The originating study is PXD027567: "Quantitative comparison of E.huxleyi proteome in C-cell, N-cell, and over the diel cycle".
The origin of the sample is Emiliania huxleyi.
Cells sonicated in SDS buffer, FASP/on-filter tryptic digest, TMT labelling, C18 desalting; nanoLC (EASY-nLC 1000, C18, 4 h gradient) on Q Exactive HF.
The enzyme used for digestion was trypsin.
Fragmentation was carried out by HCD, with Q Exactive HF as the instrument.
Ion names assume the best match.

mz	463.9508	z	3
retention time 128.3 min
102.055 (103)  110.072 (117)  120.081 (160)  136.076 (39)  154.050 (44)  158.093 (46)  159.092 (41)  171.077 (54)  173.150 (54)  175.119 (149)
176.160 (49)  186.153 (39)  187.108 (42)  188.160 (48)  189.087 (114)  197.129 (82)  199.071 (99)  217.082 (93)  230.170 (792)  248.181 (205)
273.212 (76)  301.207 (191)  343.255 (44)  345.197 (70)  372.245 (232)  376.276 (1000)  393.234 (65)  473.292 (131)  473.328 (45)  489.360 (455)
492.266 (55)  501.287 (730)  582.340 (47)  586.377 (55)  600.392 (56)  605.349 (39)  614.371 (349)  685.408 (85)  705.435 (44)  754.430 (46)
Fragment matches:
| m/z | ion |
|---|---|
| 376.276 | y1 +K[TMT6plex] |
| 489.360 | y2 +L |
| 705.435 | y4 +SE |
| 301.207 | b1 +[TMT6plex]-A |
| 372.245 | b2 +A |
| 501.287 | b3 +E |
| 614.371 | b4 +L |
| 685.408 | b5 +A |
| 600.392 | y3-18 |
| 754.430 | b6-18 |
| 273.212 | a1 |
| 473.292 | a3 |
| 586.377 | a4 |
| 189.087 | internal-SE-28 |
| 199.071 | internal-SE-18 |
| 217.082 | internal-SE |
| 102.055 | E immonium |
| 230.170 | tag ion |
Candidates:
1) [TMT6plex]-AAELASELK[TMT6plex], very strong
Chemical formula: C56[13C]8H110N12[15N]2O19
Calculated monoisotopic mass: 1388.8281 Da
Error: +1.8 ppm
Explained intensity: 75%
Bonds covered: 7 of 8
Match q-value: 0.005
Residues whose order the peaks leave open: S6-E7